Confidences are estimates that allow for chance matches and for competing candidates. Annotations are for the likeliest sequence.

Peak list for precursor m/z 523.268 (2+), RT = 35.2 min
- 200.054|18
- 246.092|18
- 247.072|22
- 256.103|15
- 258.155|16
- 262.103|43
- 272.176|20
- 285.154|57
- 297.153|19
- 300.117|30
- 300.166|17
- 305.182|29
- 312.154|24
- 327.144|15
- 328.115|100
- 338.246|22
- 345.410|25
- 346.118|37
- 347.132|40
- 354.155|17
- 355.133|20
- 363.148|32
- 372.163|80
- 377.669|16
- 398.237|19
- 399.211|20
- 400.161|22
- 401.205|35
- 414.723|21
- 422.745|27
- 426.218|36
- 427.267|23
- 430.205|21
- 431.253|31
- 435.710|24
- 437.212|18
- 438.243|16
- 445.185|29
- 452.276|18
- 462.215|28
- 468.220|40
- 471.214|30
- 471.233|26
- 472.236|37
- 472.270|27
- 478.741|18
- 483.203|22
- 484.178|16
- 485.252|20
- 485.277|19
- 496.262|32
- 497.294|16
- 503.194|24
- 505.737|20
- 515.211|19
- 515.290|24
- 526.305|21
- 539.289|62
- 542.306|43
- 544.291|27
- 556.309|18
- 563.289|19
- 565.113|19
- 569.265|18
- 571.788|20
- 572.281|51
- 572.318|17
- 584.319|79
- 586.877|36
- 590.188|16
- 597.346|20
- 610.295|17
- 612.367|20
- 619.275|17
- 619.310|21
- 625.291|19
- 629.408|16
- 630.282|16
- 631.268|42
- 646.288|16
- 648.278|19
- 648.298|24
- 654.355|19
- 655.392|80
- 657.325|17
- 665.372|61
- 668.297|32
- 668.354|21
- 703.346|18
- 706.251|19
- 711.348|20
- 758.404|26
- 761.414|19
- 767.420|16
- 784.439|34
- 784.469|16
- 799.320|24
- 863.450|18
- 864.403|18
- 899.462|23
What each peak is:
m/z 584.319: b5
m/z 665.372: b6-H2O
m/z 262.103: y2
m/z 631.268: y5-NH3
m/z 346.118: y3-NH3
m/z 784.439: b7
m/z 363.148: y3
m/z 445.185: y4-NH3
m/z 462.215: y4
m/z 648.298: y5
m/z 398.237: b4
m/z 767.420: b7-NH3
m/z 630.282: y5-H2O
Top hit: LVANWVTNE
Match probability: 95%
Other possibilities: none
Chemical formula: C47H72N12O15 | Cleavages seen: 4 of 8 | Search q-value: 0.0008 | Protein match: Aspartyl/glutamyl-tRNA(Asn/Gln) amidotransferase subunit B (gatB, Q9A5L1) | Residues whose order the peaks leave open: L1-N4, N8-E9

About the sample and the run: The sample was obtained from Caulobacter vibrioides NA1000. The sample: strain: NA1000; medium: PYE. Digest: trypsin. Acquisition instrument: timsTOF Pro.